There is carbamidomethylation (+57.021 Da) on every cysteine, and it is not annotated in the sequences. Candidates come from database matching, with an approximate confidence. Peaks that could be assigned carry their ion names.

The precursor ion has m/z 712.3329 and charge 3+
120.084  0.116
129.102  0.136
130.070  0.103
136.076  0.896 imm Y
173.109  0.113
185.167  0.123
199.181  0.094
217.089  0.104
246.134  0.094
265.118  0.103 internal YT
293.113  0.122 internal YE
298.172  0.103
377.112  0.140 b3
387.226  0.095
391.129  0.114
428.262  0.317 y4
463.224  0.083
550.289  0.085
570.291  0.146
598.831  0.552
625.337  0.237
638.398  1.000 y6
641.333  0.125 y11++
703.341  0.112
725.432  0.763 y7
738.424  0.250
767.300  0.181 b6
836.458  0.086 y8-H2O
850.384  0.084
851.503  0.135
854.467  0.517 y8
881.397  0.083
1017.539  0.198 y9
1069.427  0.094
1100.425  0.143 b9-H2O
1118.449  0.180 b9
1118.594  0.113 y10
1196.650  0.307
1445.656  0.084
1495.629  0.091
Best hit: SECINYSYTYESPLPVGR
Reliability: firm
Theoretical neutral mass: 2133.9677 Da; Mass error: +4.3 ppm; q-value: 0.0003; From protein: Proteasome subunit alpha type (E6C27_scaffold82G005560, A0A5A7VC66); Location: 90-107

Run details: The sample originates from Cucumis melo var. momordica. Experimental condition: material: phloem sap extracellular vesicles. Cleavage enzyme: trypsin. Spectra from TripleTOF 5600.